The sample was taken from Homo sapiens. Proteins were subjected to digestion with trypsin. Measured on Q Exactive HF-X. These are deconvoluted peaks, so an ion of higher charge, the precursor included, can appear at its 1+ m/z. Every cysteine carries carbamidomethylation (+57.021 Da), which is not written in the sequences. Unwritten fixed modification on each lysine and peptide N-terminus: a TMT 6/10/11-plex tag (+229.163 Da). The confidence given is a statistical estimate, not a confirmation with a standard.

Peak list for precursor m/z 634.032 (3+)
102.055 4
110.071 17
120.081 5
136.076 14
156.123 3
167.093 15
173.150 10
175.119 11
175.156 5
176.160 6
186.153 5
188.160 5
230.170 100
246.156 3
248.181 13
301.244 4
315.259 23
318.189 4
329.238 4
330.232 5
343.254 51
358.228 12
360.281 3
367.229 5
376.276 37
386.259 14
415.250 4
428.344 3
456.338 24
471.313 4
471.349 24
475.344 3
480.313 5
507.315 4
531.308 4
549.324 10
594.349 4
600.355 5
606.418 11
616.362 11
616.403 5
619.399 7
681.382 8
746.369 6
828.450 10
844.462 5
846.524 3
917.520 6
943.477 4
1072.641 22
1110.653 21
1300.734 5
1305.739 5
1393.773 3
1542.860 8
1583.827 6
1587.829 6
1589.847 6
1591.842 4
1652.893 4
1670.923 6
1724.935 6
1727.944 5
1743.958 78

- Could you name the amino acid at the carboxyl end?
  The residue is lysine (K).

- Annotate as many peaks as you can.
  {"230.170": "tag ion", "376.276": "y1", "1072.641": "b5", "358.228": "b1", "828.450": "y5", "681.382": "y4", "1542.860": "y9", "600.355": "b3", "1300.734": "y7", "120.081": "imm F", "330.232": "a1", "102.055": "imm E", "594.349": "y3", "943.477": "y6", "507.315": "y2", "471.313": "b2", "1393.773": "b8"}

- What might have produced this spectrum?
  QLEKDFSSMK (high)

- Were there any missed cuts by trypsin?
  1 altogether: after K4.